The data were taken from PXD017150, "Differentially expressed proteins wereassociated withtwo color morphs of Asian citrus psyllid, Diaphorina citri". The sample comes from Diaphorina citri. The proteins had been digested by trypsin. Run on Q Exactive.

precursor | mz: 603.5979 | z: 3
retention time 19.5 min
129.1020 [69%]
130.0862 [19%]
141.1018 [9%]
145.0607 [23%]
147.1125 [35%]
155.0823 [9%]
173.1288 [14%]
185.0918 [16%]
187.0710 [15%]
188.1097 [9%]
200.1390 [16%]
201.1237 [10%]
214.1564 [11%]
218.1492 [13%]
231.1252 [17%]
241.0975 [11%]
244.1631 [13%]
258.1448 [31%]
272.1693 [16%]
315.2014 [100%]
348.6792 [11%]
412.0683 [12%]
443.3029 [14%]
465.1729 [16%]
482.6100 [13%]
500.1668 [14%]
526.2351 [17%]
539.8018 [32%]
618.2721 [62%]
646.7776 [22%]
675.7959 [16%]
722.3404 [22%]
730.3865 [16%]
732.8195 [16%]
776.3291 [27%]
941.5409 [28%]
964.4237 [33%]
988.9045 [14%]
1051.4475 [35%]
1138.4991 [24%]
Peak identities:
m/z 315.2014: y(3)+
m/z 129.1020: y(1)-H2O+
m/z 618.2721: y(12)++
m/z 1051.4475: y(10)+
m/z 147.1125: y(1)+
m/z 964.4237: y(9)+
m/z 258.1448: b(3)+
m/z 776.3291: y(16)++
m/z 1138.4991: y(11)+
m/z 145.0607: b(2)+
m/z 646.7776: y(13)++
m/z 130.0862: y(1)-NH3+
m/z 526.2351: y(10)++
m/z 185.0918: internal PS
m/z 732.8195: y(15)++
m/z 200.1390: y(2)-H2O+
m/z 443.3029: y(4)+
m/z 218.1492: y(2)+
m/z 201.1237: y(2)-NH3+
m/z 155.0823: internal GP
Candidate: SGLSDGGPSSGDEC[+45.9877]AKPAK
ID confidence: high, 99%
Modified residues: methylthio (MMTS) blocking on C14
Molecular formula: C71H117N21O30S2
Precursor error: +0.1 ppm
Share of listed intensity explained: 66%
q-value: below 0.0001
Residues whose order the peaks leave open: S1-G2, D5-G6, G11-A15